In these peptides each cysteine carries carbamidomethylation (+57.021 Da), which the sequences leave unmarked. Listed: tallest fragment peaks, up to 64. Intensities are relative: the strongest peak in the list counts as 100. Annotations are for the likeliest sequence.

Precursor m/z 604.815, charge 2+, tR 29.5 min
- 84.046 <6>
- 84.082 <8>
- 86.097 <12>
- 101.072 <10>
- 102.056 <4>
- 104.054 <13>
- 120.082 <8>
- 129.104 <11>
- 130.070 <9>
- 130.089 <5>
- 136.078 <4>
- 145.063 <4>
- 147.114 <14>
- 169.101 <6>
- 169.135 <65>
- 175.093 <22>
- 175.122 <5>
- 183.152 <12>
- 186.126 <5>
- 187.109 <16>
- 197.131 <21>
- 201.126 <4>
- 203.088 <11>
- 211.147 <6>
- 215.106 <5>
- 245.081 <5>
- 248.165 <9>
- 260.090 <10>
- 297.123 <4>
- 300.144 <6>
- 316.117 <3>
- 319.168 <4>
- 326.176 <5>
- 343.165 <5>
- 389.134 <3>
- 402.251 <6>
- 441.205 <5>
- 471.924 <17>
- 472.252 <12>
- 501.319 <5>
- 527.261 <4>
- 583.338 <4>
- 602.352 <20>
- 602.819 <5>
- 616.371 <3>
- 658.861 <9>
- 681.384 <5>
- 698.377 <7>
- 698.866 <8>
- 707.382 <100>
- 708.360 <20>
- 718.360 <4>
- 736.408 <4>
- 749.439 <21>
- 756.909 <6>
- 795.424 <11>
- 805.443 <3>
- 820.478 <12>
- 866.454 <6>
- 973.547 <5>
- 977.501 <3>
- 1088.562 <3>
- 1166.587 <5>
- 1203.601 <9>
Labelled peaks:
m/z 147.114: y1 +K
m/z 583.338: y4 +WHL
m/z 698.377: y5 +D
m/z 795.424: y6 +P
m/z 866.454: y7 +A
m/z 215.106: b2 +DV
m/z 343.165: b3 +Q
m/z 129.104: y1-H2O
m/z 130.089: y1-NH3
m/z 977.501: y8-NH3
m/z 187.109: a2
m/z 84.046: immonium Q-NH3
m/z 84.082: immonium K-NH3
m/z 86.097: immonium L/I
m/z 101.072: immonium Q
Ranking:
1) DVQAPDWHLK, fair
Precursor neutral mass: 1207.615 Da

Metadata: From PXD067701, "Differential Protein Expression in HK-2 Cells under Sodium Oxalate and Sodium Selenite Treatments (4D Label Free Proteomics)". Derived from Homo sapiens. Conditions of this sample: strain: HK-2; material: cells; treatment: sodium oxalate. Digestion: trypsin. Peptides were fragmented with HCD and the spectra were recorded on Q Exactive.